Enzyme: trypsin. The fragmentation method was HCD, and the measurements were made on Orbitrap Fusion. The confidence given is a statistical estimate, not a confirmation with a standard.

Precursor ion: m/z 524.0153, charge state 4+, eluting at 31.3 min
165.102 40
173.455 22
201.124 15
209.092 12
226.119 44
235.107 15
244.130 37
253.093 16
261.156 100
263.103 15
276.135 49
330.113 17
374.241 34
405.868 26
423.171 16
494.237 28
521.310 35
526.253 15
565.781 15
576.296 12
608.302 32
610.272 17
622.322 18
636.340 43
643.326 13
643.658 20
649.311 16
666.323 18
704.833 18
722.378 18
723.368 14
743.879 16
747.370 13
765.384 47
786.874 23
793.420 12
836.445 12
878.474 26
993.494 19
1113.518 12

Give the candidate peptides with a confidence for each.
FQM[+15.9949]ALDKIHDLEDFINK, very strong

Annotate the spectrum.
int DF-CO = 235.11; y2-NH3 = 244.13; int HD = 253.09; y2 = 261.16; int DF = 263.10; b2 = 276.14; y3 = 374.24; b10(3+) = 405.87; b3 = 423.17; y4 = 521.31; y9(2+) = 565.78; b10(2+) = 608.30; y10(2+) = 622.32; y5 = 636.34; y12(2+) = 743.88; y6-H2O = 747.37; y6 = 765.38; b13(2+) = 786.87; y7 = 878.47; y8 = 993.49; y9-NH3 = 1113.52

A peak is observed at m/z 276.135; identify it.
At m/z 276.135 the ion is b2, which denotes the first 2 residues (FQ), charge 1+.

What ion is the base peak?
m/z 261.156: y2, the last 2 residues (NK), charge 1+.